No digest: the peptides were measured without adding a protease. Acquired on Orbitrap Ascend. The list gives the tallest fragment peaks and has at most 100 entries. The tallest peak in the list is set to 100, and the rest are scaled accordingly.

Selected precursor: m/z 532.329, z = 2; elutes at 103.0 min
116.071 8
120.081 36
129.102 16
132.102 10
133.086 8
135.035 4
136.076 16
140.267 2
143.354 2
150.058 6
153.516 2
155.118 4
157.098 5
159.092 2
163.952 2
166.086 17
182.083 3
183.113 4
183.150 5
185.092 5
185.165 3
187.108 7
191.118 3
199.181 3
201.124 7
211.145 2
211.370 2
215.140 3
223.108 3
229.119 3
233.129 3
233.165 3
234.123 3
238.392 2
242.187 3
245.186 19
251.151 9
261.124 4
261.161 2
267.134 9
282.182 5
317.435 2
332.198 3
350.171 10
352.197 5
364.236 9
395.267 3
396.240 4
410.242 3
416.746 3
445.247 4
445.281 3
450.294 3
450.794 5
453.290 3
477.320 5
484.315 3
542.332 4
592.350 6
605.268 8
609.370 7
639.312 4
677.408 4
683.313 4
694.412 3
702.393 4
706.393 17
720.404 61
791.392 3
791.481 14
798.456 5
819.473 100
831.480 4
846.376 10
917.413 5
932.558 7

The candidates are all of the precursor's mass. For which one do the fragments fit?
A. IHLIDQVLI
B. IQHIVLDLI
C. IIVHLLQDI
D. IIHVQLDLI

A, namely IHLIDQVLI.

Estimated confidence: high
Labelled peaks:
y1: 132.102
internal ID-CO: 201.124
internal ID: 229.119
y2: 245.186
b2: 251.151
b6-NH3^2+: 352.197
b3: 364.236
b7^2+: 410.242
b4: 477.320
b5: 592.350
b6-H2O: 702.393
b6: 720.404
a7: 791.481
b7: 819.473
b8: 932.558